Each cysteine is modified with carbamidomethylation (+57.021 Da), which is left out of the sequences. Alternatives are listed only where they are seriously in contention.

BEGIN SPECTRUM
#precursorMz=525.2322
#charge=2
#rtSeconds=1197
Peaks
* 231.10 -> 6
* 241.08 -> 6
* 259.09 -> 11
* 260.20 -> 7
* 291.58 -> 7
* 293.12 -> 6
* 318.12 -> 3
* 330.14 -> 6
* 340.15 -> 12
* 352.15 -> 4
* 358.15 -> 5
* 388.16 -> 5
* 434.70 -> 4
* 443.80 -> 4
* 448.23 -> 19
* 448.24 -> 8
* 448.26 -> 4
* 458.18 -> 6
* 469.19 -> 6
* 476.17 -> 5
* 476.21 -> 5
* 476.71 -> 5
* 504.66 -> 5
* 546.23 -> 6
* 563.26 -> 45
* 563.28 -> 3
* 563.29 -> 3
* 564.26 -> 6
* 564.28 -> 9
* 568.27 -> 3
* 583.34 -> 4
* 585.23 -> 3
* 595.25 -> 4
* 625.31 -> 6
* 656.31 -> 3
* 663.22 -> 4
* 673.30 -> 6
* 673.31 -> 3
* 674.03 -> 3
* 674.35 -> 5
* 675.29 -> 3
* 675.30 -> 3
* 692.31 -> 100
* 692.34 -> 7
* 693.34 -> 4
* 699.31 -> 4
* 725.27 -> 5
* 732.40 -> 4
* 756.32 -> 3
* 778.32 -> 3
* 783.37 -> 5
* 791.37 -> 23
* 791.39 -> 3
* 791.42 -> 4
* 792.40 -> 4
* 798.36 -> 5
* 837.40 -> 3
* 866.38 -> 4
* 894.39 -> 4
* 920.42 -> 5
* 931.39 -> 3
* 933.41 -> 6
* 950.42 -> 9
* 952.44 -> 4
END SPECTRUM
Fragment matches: y3+ +LCR = 448.23 | y4+ +D = 563.26 | y5+ +E = 692.31 | y6+ +V = 791.37 | y7+ +E = 920.42 | b2+ +EE = 259.09 | y2-NH3+ = 318.12 | y4-NH3+ = 546.23 | y5-NH3+ = 675.29 | b2-H2O+ = 241.08 | b3-H2O+ = 340.15 | b4-H2O+ = 469.19 | a2+ = 231.10
Interpretation: EEVEDLCR
Certainty: firm, 99%
Modifications: only the fixed ones | Elemental formula: C41H68N12O18S | Calculated monoisotopic mass: 1048.4495 Da | Mass error: +0.3 ppm | Intensity explained: 51% | Cleavages seen: 5 of 7 | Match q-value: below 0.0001 | Precursor neutral mass: 1048.450 Da

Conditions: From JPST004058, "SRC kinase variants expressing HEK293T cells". Sample organism: Homo sapiens. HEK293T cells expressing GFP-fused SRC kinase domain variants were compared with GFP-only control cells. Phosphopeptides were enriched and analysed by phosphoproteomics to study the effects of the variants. Recorded for this sample: strain: HEK293T; material: cell lysate; extract: TiO2 phosphopeptide enrichment. Cleavage enzyme: trypsin.